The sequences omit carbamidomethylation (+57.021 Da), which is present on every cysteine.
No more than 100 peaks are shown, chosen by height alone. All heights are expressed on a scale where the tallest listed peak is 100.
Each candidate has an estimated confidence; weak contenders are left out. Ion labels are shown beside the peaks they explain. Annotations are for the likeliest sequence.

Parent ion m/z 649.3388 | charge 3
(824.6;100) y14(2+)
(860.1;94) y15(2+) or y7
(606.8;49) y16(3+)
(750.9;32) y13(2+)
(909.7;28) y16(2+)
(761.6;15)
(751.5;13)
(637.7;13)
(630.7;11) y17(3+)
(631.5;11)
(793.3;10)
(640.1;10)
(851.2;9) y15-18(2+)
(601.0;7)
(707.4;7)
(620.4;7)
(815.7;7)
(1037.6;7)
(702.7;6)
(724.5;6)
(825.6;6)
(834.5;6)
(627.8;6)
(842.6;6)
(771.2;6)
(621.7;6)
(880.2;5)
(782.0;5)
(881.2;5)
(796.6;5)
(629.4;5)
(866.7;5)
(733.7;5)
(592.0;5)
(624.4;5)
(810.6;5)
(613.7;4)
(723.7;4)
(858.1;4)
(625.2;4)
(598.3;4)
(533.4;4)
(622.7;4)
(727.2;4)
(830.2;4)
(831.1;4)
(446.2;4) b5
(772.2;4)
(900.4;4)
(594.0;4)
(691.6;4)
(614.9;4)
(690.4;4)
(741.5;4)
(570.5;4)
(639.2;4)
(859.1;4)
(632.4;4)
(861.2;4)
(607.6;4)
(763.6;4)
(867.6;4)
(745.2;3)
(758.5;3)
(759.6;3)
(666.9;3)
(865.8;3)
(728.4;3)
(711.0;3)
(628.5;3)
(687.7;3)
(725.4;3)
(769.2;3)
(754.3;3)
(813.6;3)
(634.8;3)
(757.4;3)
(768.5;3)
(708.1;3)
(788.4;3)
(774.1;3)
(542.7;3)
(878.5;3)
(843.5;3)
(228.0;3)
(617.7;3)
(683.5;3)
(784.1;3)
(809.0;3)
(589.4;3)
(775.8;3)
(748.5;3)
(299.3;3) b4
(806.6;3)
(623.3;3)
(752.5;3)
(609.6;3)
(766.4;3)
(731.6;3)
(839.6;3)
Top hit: GAVAFSLVDLLEHGDFQK
Conf.: confident
PTMs: none
Precursor mass error: +0.0 ppm
Matched intensity: 44%
Backbone bonds with an ion: 4 of 17
Measured neutral mass: 1944.995 Da
Order taken from the database: V3-A4, S6-K18

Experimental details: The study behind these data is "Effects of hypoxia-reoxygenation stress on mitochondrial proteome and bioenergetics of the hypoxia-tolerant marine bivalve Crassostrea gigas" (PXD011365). The biological material was derived from Magallana gigas. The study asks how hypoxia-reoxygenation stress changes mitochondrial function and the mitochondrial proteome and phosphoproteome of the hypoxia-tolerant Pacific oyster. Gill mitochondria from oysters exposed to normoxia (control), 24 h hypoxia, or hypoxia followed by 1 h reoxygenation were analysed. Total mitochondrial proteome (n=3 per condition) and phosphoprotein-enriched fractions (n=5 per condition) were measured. Recorded for this sample: material: gill mitochondria; extract: phosphoprotein-enriched mitochondrial proteins. Enzymatic digestion was performed using trypsin. Fragment masses are of low resolution, good to about 0.5 m/z.